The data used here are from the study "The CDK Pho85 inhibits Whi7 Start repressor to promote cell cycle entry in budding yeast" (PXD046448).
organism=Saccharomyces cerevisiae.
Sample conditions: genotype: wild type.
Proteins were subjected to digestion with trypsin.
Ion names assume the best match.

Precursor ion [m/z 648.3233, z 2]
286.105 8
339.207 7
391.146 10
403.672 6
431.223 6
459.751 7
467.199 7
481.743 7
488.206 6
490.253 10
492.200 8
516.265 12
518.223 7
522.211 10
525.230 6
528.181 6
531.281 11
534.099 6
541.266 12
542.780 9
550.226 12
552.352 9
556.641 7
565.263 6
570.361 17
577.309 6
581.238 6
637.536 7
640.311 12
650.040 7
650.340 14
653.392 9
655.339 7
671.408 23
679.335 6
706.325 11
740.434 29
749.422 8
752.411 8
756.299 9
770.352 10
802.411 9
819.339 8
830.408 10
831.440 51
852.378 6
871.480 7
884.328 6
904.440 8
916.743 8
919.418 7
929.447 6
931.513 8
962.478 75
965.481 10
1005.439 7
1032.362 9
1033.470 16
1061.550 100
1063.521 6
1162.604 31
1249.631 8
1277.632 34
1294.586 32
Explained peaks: 339.207 [b3-NH3]; 391.146 [int C[+57.0215]MV]; 481.743 [b8++]; 531.281 [b9++]; 552.352 [b5-H2O]; 570.361 [b5]; 653.392 [b6-H2O]; 671.408 [b6]; 831.440 [b7]; 962.478 [b8]; 1061.550 [b9]; 1162.604 [b10]
Candidate: KQVTLTC[+57.0215]MVTD
Est. probability: 99%
Chemical formula: C53H94N14O19S2; Monoisotopic mass: 1294.6261 Da; Precursor mass error: +4.6 ppm; Intensity explained: 41%; Backbone bonds with an ion: 6 of 10; Neutral mass: 1294.632 Da; Termini: one end was not made by the enzyme